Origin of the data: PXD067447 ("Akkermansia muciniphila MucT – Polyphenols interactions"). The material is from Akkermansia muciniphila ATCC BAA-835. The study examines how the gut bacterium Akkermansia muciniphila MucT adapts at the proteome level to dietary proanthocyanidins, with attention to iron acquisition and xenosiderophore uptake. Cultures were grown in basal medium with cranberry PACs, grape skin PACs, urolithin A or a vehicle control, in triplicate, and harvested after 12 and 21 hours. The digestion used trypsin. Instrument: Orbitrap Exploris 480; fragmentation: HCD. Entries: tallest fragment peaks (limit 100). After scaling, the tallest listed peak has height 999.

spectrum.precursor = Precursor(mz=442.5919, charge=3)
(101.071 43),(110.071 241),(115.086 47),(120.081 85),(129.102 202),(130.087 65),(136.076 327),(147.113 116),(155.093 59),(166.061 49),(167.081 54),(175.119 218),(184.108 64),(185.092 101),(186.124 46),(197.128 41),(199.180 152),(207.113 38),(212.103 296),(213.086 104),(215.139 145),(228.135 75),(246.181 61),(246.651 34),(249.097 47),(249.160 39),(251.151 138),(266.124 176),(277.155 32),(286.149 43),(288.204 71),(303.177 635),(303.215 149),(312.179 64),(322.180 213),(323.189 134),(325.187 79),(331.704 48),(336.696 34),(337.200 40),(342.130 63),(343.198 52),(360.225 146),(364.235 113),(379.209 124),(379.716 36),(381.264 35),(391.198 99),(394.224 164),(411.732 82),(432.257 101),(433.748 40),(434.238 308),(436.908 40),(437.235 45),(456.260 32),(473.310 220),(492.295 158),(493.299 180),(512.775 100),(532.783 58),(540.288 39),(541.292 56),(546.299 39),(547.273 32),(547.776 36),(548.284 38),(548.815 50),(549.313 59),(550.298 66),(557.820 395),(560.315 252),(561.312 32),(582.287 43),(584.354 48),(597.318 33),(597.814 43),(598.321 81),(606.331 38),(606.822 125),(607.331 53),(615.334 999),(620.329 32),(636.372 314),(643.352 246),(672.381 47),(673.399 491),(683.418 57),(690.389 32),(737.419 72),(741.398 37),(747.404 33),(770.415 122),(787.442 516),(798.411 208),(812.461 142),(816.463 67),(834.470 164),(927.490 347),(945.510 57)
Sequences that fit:
* LIHQPTYLNVK (near certain, 99%)
Mods: none | Chemical formula: C62H100N16O16 | Precursor mass error: +2.7 ppm | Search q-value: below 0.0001 | From protein: PfkB domain protein (Amuc_0075, B2ULD1) | Position in protein: 275-285 | Residues the ladder does not order: none
Annotated peaks:
  136.076 imm Y
  636.372 y5
  110.071 imm H
  473.310 y4
  129.102 y1-H2O
  834.470 y7
  492.295 b4
  199.180 a2
  360.225 y3
  379.209 int IHQ
  147.113 y1
  364.235 b3
  391.198 int YLN
  737.419 y6
  816.463 y7-H2O
  550.298 y9++
  130.087 y1-NH3
  246.181 y2
  945.510 y8-NH3
  541.292 y9-H2O++
  343.198 y3-NH3
  672.381 b6-H2O
  101.071 imm Q
  336.696 b6-H2O++
  246.651 b4++
  690.389 b6